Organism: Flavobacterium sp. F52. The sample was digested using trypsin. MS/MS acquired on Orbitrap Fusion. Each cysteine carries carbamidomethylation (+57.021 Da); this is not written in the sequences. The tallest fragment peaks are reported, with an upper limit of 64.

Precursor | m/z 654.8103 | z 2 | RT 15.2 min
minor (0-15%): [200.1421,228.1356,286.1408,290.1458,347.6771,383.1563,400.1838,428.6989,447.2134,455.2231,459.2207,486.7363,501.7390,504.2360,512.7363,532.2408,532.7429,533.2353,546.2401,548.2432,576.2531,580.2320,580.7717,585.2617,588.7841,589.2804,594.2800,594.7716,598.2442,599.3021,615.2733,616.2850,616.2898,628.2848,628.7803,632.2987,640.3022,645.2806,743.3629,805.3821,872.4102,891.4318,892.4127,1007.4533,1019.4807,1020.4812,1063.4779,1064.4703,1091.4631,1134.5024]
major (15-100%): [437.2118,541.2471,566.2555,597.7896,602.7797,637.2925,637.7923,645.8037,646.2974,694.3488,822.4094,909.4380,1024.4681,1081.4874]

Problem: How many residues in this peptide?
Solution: 11 amino acid residues.

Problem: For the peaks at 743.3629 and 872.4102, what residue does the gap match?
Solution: The match is glutamate (E): gap 129.0473, residue mass 129.0426.

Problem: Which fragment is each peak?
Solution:
  1081.49 y9
  646.30 prec-NH3 2+
  541.25 y9 2+
  597.79 y10 2+
  694.35 y5
  566.26 y4
  909.44 y7
  437.21 y3
  1024.47 y8
  822.41 y6
  645.80 prec-H2O 2+
  455.22 y7 2+
  1064.47 y9-NH3
  512.74 y8 2+
  589.28 y10-NH3 2+
  400.18 b4
  383.16 b4-NH3
  228.14 b2
  1063.48 y9-H2O
  532.74 y9-H2O 2+ 13C
  532.24 y9-H2O 2+
  872.41 b8
  1134.50 b10
  615.27 b6
  290.15 y2
  200.14 a2
  588.78 y10-H2O 2+
  598.24 b6-NH3
  805.38 y6-NH3
  286.14 internal LGD
  743.36 b7
  892.41 y7-NH3
  548.24 y4-H2O
  347.68 y5 2+
  459.22 internal DSQK
  891.43 y7-H2O
  1019.48 b9

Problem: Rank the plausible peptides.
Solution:
1) NLGDSQKEFDR, confident

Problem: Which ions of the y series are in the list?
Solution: y2, y3, y4, y5, y6, y7, y8, y9 and y10.

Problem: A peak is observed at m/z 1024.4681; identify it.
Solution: The signal at m/z 1024.4681 is annotated y8: the last 8 residues (DSQKEFDR), charge 1+.